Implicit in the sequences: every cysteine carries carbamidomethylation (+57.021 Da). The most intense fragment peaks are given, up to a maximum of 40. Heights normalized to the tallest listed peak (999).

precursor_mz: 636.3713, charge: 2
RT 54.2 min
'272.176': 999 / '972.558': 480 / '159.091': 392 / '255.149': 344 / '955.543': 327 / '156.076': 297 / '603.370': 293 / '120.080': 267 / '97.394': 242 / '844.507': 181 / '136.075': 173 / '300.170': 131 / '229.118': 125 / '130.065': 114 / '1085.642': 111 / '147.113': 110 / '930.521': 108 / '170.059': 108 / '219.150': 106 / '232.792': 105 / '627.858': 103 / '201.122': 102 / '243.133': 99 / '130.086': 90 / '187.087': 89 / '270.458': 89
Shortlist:
* WIQQLLETLK: confident
Molecular formula: C60H98N14O16; Precursor mass error: -0.4 ppm; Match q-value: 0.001; Protein: Helicase SKI2W (NEZAVI_LOCUS5594, A0A9P0H1B6); Protein positions: 1998-2007; Precursor neutral mass: 1270.728 Da
Peaks accounted for: 272.18 [a2], 972.56 [y8], 159.09 [imm W], 955.54 [y8-NH3], 603.37 [y5], 844.51 [y7], 300.17 [b2], 1085.64 [y9], 147.11 [y1], 627.86 [parent-NH3²⁺], 243.13 [internal LE], 130.09 [y1-NH3]

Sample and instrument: The material is from Nezara viridula. Conditions of this sample: material: salivary glands; sex and stage: mature female; extract: soluble protein extract, trypsin digest. Proteins were cut into peptides with trypsin. Analysis was carried out on Q Exactive Plus.